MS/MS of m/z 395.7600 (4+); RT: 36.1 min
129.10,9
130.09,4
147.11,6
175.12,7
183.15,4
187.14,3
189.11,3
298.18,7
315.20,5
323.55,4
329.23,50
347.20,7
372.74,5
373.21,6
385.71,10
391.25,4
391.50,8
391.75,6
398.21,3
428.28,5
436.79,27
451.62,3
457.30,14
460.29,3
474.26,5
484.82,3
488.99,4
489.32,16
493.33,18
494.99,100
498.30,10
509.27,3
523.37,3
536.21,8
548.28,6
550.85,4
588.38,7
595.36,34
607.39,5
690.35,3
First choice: PLRLDIKRKLTAR - very high
Mods: none
Elemental formula: C70H130N24O17
Share of listed intensity explained: 76%
Bonds covered: 11 of 12
Protein match: Coatomer subunit beta' (COPB2, P35606)
Residues: 2-14
Organism: Homo sapiens
Observed mass: 1579.011 Da
Residues the ladder does not order: T11-A12
Marked peaks: 175.12 -> y1 | 347.20 -> y3 | 460.29 -> y4 | 588.38 -> y5 | 372.74 -> y6^2+ | 436.79 -> y7^2+ | 493.33 -> y8^2+ | 329.23 -> y8^3+ | 550.85 -> y9^2+ | 607.39 -> y10^2+ | 457.30 -> y11^3+ | 494.99 -> y12^3+ | 595.36 -> b5 | 298.18 -> b5^2+ | 428.28 -> y7-17^2+ | 484.82 -> y8-17^2+ | 183.15 -> a2 | 391.25 -> precursor-18^4+ | 391.50 -> precursor-17^4+ | 498.30 -> int(LRLD) | 391.75 -> precursor-17^4+ iso1

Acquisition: Source organism: Homo sapiens. Protease: trypsin. These are HCD spectra.